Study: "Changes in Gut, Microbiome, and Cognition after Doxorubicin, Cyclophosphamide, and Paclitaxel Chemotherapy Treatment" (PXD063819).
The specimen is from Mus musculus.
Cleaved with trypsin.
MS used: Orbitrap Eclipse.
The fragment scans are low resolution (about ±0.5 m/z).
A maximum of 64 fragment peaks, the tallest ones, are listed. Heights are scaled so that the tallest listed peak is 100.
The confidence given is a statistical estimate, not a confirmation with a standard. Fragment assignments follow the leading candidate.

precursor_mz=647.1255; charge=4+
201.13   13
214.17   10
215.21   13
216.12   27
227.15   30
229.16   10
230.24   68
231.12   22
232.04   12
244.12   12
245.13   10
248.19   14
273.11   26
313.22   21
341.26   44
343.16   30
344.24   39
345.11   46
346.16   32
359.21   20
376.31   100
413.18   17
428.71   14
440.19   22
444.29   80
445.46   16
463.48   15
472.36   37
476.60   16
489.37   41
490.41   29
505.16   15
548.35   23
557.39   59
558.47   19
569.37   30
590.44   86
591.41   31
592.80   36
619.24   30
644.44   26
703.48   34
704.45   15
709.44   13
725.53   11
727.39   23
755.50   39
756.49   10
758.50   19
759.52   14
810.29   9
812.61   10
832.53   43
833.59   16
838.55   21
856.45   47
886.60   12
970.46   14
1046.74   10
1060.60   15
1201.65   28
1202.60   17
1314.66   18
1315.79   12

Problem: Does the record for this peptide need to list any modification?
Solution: Yes, list a TMT 6/10/11-plex tag on the N-terminus and a TMT 6/10/11-plex tag on K19.

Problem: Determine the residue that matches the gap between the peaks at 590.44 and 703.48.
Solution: Here the gap is 113.04, a match for leucine or isoleucine (L/I) with its residue mass of 113.08.

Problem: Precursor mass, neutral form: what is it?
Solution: The calculation (m/z − 1.00728) × 4 returns 2584.473 Da.

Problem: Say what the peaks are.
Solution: 359.21 [y1-NH3] | 376.31 [y1] | 444.29 [b2] | 445.46 [b2 13C] | 472.36 [y2-NH3] | 489.37 [y2] | 557.39 [b3] | 558.47 [b3 13C] | 590.44 [y3] | 591.41 [y3 13C] | 644.44 [b4] | 703.48 [y4] | 704.45 [y4 13C] | 758.50 [b5] | 832.53 [y5] | 833.59 [y5 13C] | 886.60 [b6] | 970.46 [b7-NH3] | 1201.65 [b9] | 1202.60 [b9 13C] | 1314.66 [b10] | 1315.79 [b10 13C]

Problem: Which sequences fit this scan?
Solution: {"[TMT6plex]-TILSNQTVDIPENVEITLK[TMT6plex]": "99%"}

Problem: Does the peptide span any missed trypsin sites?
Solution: Count: 0.

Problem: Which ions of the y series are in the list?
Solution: y1, y2, y3, y4 and y5.